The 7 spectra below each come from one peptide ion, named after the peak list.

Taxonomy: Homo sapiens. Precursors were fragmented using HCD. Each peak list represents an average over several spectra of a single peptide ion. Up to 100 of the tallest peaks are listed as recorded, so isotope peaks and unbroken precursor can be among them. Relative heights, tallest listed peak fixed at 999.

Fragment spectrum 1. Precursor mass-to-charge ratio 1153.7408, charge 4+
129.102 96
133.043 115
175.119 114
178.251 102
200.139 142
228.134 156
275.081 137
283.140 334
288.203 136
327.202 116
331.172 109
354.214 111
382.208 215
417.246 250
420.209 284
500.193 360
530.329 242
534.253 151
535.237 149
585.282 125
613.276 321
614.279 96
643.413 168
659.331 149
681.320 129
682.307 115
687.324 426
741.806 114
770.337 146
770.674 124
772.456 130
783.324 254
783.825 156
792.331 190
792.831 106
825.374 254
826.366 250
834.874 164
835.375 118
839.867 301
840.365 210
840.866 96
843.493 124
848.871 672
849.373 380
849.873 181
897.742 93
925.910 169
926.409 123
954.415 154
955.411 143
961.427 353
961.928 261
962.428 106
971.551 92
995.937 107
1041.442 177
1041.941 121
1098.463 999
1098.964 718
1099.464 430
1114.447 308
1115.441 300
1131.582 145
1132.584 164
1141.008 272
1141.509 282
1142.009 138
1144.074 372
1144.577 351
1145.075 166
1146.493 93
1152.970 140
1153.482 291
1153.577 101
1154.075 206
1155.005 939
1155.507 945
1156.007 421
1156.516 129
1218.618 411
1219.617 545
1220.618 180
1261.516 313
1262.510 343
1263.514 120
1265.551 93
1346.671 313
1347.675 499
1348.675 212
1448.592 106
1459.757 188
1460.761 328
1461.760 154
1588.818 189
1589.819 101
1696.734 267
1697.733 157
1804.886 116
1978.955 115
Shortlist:
* SSRPC[Carbamidomethyl]VPPSC[Carbamidomethyl]HGC[Carbamidomethyl]TLPGAC[Carbamidomethyl]NIPANVSNC[Carbamidomethyl]NWFC[Carbamidomethyl]EGSFNGSEK 99%
Chemical formula: C190H287N59O64S6; Intensity explained: 53%; Taxon: Homo sapiens
Fragment ions:
129.10	y1-H2O
133.04	imm. C(cam)
200.14	int. NI-CO
228.13	int. NI
275.08	int. C[Carbamidomethyl]N
283.14	int. PAN
331.17	b3
382.21	int. PANV
420.21	y4
500.19	int. PGAC[Carbamidomethyl]N
534.25	y5
613.28	int. PGAC[Carbamidomethyl]NI
614.28	int. PGAC[Carbamidomethyl]NI M+1
659.33	a6
681.32	y6
687.32	b6
741.81	b13^2
770.34	b21^3
770.67	b21^3 M+1
783.32	b14-H2O^2
783.83	b14-H2O^2 M+1
792.33	b14^2
792.83	b14^2 M+1
825.37	y8
826.37	b23^3
839.87	b15-H2O^2
840.37	b15-H2O^2 M+1
840.87	b15-H2O^2 M+2
848.87	b15^2
849.37	b15^2 M+1
849.87	b15^2 M+2
925.91	b17^2
926.41	b17^2 M+1
954.42	y9
955.41	y9 M+1
961.43	b18^2
961.93	b18^2 M+1
962.43	b18^2 M+2
1041.44	b19^2
1041.94	b19^2 M+1
1098.46	b20^2
1098.96	b20^2 M+1
1099.46	b20^2 M+2
1114.45	y10
1115.44	y10 M+1
1146.49	b21-NH3^2
1261.52	y11
1262.51	y11 M+1
1263.51	y11 M+2
1265.55	b11
1696.73	b15
1697.73	b15 M+1

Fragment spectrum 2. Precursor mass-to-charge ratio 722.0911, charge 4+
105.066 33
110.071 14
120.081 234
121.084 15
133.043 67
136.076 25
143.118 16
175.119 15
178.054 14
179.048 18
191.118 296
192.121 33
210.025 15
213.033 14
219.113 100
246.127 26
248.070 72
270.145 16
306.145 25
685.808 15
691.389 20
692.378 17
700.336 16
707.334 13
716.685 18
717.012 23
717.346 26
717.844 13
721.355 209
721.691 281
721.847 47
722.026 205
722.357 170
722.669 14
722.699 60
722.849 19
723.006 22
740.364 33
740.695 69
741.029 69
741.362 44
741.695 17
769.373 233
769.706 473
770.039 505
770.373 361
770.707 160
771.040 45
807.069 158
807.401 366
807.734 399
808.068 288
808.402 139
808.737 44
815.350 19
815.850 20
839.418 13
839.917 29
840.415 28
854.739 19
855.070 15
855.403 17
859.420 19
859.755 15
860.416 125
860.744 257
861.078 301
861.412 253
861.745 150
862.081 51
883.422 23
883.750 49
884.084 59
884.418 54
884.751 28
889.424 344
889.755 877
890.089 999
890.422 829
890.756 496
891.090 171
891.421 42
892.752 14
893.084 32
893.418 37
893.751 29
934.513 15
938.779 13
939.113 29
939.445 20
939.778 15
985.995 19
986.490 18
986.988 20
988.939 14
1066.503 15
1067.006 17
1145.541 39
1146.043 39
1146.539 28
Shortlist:
* AFSC[Carbamidomethyl]ISAC[Carbamidomethyl]GPRPGRC[Carbamidomethyl]C[Carbamidomethyl]ITAAPYRGIS 90%
Chemical formula: C120H193N39O36S4; Intensity explained: 73%
Fragment ions:
120.08	imm. F
121.08	imm. F M+1
133.04	imm. C(cam)
136.08	imm. Y
191.12	a2
192.12	a2 M+1
219.11	b2
248.07	int. SC[Carbamidomethyl]
306.15	b3
692.38	y6
740.70	y20^3
741.03	y20^3 M+1
741.36	y20^3 M+2
741.70	y20^3 M+3
769.71	y21^3
770.04	y21^3 M+1
770.37	y21^3 M+2
770.71	y21^3 M+3
807.40	y22^3
807.73	y22^3 M+1
808.07	y22^3 M+2
808.40	y22^3 M+3
839.92	y15^2
840.42	y15^2 M+1
860.74	y23^3
861.08	y23^3 M+1
861.41	y23^3 M+2
861.75	y23^3 M+3
889.76	b24^3
890.09	b24^3 M+1
890.42	b24^3 M+2
890.76	b24^3 M+3
938.78	y25^3
939.11	y25^3 M+1
939.45	y25^3 M+2
939.78	y25^3 M+3
986.00	y18-H2O^2
986.49	y18-H2O^2 M+1
986.99	y18-H2O^2 M+2
1066.50	y19-NH3^2
1067.01	y19-NH3^2 M+1
1145.54	y21-NH3^2
1146.04	y21-NH3^2 M+1
1146.54	y21-NH3^2 M+2

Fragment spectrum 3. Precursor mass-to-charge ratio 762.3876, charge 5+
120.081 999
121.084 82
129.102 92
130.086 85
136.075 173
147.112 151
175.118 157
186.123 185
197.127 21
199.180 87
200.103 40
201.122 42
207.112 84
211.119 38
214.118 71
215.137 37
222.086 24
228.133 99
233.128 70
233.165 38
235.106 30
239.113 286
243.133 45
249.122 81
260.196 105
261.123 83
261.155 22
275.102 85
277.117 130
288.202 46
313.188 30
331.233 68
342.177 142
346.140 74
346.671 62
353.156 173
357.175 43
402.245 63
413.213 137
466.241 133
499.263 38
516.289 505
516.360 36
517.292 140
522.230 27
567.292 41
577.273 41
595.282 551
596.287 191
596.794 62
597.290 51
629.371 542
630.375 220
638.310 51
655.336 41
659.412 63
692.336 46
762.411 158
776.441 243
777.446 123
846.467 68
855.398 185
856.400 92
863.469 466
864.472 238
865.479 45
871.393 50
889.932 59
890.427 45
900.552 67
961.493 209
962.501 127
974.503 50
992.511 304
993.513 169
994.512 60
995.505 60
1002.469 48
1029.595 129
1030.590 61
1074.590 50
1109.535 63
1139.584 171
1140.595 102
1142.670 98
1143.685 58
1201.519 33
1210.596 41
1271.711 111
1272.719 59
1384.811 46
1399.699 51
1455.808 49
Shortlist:
* QTKWELLQQVDTSTRTHNLEPYFESFINNLR 90%
Chemical formula: C170H259N47O53; Intensity explained: 60%; Taxon: Homo sapiens
Fragment ions:
120.08	imm. F
121.08	imm. F M+1
136.08	imm. Y
175.12	y1
207.11	int. SF-CO
211.12	int. TH-CO
215.14	int. EL-CO
228.13	int. QV
233.13	int. PY-CO
233.17	int. FI-CO
235.11	int. SF
239.11	int. TH
243.13	int. EL
249.12	int. FE-CO
261.12	int. PY
261.16	int. FI
277.12	int. FE
288.20	y2
342.18	int. INN
353.16	int. THN
357.18	int. NLE
402.25	y3
466.24	int. THNL
499.26	y4-NH3
516.29	y4
517.29	y4 M+1
629.37	y5
630.38	y5 M+1
776.44	y6
777.45	y6 M+1
863.47	y7
864.47	y7 M+1
865.48	y7 M+2
974.50	y8-H2O
992.51	y8
993.51	y8 M+1
994.51	y8 M+2
995.51	y8 M+3
1139.58	y9
1140.60	y9 M+1
1399.70	y11

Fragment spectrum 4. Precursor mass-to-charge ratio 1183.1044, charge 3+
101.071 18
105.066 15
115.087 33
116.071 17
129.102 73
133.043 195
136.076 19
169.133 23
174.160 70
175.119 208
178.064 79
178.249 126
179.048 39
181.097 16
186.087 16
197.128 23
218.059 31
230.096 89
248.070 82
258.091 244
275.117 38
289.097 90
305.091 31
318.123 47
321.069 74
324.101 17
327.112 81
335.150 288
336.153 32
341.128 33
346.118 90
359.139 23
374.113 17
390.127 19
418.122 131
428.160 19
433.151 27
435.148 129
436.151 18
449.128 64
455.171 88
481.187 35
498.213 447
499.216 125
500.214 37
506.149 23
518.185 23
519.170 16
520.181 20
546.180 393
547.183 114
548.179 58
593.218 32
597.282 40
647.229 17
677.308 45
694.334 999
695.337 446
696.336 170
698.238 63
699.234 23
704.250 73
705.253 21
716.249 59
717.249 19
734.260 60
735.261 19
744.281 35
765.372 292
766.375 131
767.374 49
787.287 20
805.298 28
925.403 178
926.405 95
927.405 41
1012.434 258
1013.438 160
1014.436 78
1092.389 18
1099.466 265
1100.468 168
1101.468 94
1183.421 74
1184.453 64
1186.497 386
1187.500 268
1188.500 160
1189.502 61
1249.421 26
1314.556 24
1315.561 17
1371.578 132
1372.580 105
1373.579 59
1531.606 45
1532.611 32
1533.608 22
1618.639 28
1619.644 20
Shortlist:
* STPC[Carbamidomethyl]C[Carbamidomethyl]QPTC[Carbamidomethyl]C[Carbamidomethyl]GQTSC[Carbamidomethyl]GSSC[Carbamidomethyl]GQSSSC[Carbamidomethyl]APVYC[Carbamidomethyl]R 99%
Chemical formula: C132H211N45O54S8; Intensity explained: 87%; Taxon: Homo sapiens
Fragment ions:
101.07	imm. Q
133.04	imm. C(cam)
136.08	imm. Y
169.13	int. PV-CO
175.12	y1
186.09	int. GQ
197.13	int. PV
218.06	int. C[Carbamidomethyl]G
230.10	int. PC[Carbamidomethyl]-CO
248.07	int. SC[Carbamidomethyl]
258.09	int. PC[Carbamidomethyl]
289.10	int. C[Carbamidomethyl]Q
305.09	int. SC[Carbamidomethyl]G
318.12	y2-NH3
321.07	int. C[Carbamidomethyl]C[Carbamidomethyl]
324.10	int. YC[Carbamidomethyl]
335.15	y2
336.15	y2 M+1
341.13	int. TPC[Carbamidomethyl]-H2O
346.12	int. C[Carbamidomethyl]GQ
359.14	int. TPC[Carbamidomethyl]
418.12	int. PC[Carbamidomethyl]C[Carbamidomethyl]
428.16	b4-H2O
433.15	int. SC[Carbamidomethyl]GQ
449.13	int. C[Carbamidomethyl]C[Carbamidomethyl]Q
481.19	y3-NH3
498.21	y3
499.22	y3 M+1
500.21	y3 M+2
506.15	int. C[Carbamidomethyl]C[Carbamidomethyl]GQ
519.17	int. TPC[Carbamidomethyl]C[Carbamidomethyl]
546.18	int. PC[Carbamidomethyl]C[Carbamidomethyl]Q
547.18	int. PC[Carbamidomethyl]C[Carbamidomethyl]Q M+1
548.18	int. PC[Carbamidomethyl]C[Carbamidomethyl]Q M+2
597.28	y4
677.31	y5-NH3
694.33	y5
695.34	y5 M+1
696.34	y5 M+2
704.25	int. PTC[Carbamidomethyl]C[Carbamidomethyl]GQ
705.25	int. PTC[Carbamidomethyl]C[Carbamidomethyl]GQ M+1
716.25	b6-H2O
717.25	b6-H2O M+1
734.26	b6
735.26	b6 M+1
744.28	int. PC[Carbamidomethyl]C[Carbamidomethyl]QPT
765.37	y6
766.38	y6 M+1
767.37	y6 M+2
925.40	y7
926.41	y7 M+1
927.41	y7 M+2
1012.43	y8
1013.44	y8 M+1
1014.44	y8 M+2
1092.39	b9
1099.47	y9
1100.47	y9 M+1
1101.47	y9 M+2
1186.50	y10
1187.50	y10 M+1
1188.50	y10 M+2
1189.50	y10 M+3
1314.56	y11
1315.56	y11 M+1
1371.58	y12
1372.58	y12 M+1
1373.58	y12 M+2
1531.61	y13
1532.61	y13 M+1
1533.61	y13 M+2
1618.64	y14
1619.64	y14 M+1

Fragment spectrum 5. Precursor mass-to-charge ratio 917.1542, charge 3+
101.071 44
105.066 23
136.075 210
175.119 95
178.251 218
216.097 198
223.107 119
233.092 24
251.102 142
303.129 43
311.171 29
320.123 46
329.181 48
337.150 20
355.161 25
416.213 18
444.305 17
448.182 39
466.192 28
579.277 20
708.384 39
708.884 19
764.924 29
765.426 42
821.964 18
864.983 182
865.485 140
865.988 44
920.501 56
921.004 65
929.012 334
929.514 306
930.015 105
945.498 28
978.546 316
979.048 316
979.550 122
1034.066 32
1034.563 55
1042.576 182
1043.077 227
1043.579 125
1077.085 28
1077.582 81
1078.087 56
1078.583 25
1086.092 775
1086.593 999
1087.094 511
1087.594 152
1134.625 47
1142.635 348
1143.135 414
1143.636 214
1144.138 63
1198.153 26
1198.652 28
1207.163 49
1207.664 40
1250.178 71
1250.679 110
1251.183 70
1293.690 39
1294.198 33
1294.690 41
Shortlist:
* YSSQLSQVQRLITNVESQLAEIRS 90%
Chemical formula: C117H197N35O41; Intensity explained: 92%; Taxon: Homo sapiens
Fragment ions:
101.07	imm. Q
136.08	imm. Y
216.10	int. SQ
223.11	a2
233.09	b2-H2O
251.10	b2
303.13	int. SSQ
311.17	int. SQL-H2O
320.12	b3-H2O
329.18	int. SQL
416.21	int. SSQL
448.18	b4-H2O
466.19	b4
579.28	b5
864.98	y15^2
865.49	y15^2 M+1
865.99	y15^2 M+2
920.50	y16-NH3^2
921.00	y16-NH3^2 M+1
929.01	y16^2
929.51	y16^2 M+1
930.02	y16^2 M+2
978.55	y17^2
979.05	y17^2 M+1
979.55	y17^2 M+2
1034.07	y18-NH3^2
1034.56	y18-NH3^2 M+1
1042.58	y18^2
1043.08	y18^2 M+1
1043.58	y18^2 M+2
1077.09	y19-H2O^2
1077.58	y19-NH3^2
1078.09	y19-NH3^2 M+1
1078.58	y19-NH3^2 M+2
1086.09	y19^2
1086.59	y19^2 M+1
1087.09	y19^2 M+2
1087.59	y19^2 M+3
1142.64	y20^2
1143.14	y20^2 M+1
1143.64	y20^2 M+2
1144.14	y20^2 M+3
1198.15	y21-NH3^2
1198.65	y21-NH3^2 M+1
1250.18	y22^2
1250.68	y22^2 M+1
1251.18	y22^2 M+2
1293.69	y23^2
1294.20	y23^2 M+1
1294.69	y23^2 M+2

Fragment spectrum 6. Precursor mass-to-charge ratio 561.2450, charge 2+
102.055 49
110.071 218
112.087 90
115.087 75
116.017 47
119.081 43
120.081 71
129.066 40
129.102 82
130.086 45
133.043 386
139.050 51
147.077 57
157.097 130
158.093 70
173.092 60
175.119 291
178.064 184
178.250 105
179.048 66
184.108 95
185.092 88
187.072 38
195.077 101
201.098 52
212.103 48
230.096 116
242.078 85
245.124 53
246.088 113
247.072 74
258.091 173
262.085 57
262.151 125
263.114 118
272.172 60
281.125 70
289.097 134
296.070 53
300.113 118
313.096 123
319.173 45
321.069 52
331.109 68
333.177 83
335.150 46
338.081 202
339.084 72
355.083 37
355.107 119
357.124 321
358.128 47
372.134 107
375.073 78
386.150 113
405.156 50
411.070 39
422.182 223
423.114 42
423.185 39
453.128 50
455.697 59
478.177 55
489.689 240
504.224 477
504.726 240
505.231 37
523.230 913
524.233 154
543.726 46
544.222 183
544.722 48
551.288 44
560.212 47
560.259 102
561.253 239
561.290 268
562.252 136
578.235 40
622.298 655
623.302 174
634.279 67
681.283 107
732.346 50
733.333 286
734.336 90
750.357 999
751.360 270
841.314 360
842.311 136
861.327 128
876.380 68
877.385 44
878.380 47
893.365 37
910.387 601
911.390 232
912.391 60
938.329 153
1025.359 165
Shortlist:
* NPC[Carbamidomethyl]QVTC[Carbamidomethyl]SR 99%
Chemical formula: C42H72N16O16S2; Intensity explained: 57%; Taxon: Homo sapiens
Fragment ions:
112.09	imm. R-NH3
133.04	imm. C(cam)
158.09	y1-NH3
175.12	y1
184.11	a2
195.08	b2-NH3
212.10	b2
230.10	int. PC[Carbamidomethyl]-CO
245.12	y2-NH3
258.09	int. PC[Carbamidomethyl]
262.09	int. TC[Carbamidomethyl]
262.15	y2
289.10	int. C[Carbamidomethyl]Q
355.11	b3-NH3
372.13	b3
386.15	int. PC[Carbamidomethyl]Q
405.16	y3-NH3
422.18	y3
423.19	y3 M+1
455.70	y7^2
504.22	y8^2
504.73	y8^2 M+1
505.23	y8^2 M+2
523.23	y4
524.23	y4 M+1
561.25	precursor^2
622.30	y5
623.30	y5 M+1
732.35	y6-H2O
733.33	y6-NH3
734.34	y6-NH3 M+1
750.36	y6
751.36	y6 M+1
893.37	y7-NH3
910.39	y7
911.39	y7 M+1
912.39	y7 M+2

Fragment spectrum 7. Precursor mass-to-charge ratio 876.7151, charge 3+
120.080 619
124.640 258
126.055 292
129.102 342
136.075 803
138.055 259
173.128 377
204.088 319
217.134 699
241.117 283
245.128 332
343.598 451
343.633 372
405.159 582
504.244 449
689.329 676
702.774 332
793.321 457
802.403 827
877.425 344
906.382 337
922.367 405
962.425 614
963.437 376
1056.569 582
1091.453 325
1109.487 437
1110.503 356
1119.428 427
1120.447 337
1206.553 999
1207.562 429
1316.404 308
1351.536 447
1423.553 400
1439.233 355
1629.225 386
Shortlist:
* ETYFDHENTVDAPFC[Carbamidomethyl]LNANENK 90%
Chemical formula: C113H162N30O41S; Intensity explained: 68%; Taxon: Homo sapiens
Fragment ions:
120.08	imm. F
129.10	y1-H2O
136.08	imm. Y
217.13	int. PF-CO
245.13	int. PF
405.16	int. PFC[Carbamidomethyl]
504.24	y4
689.33	y6
702.77	b12-H2O^2
793.32	b6
802.40	y7
922.37	b7
962.43	y8
963.44	y8 M+1
1091.45	y9-H2O
1109.49	y9
1110.50	y9 M+1
1119.43	b9-H2O
1120.45	b9-NH3
1206.55	y10
1207.56	y10 M+1
1351.54	b11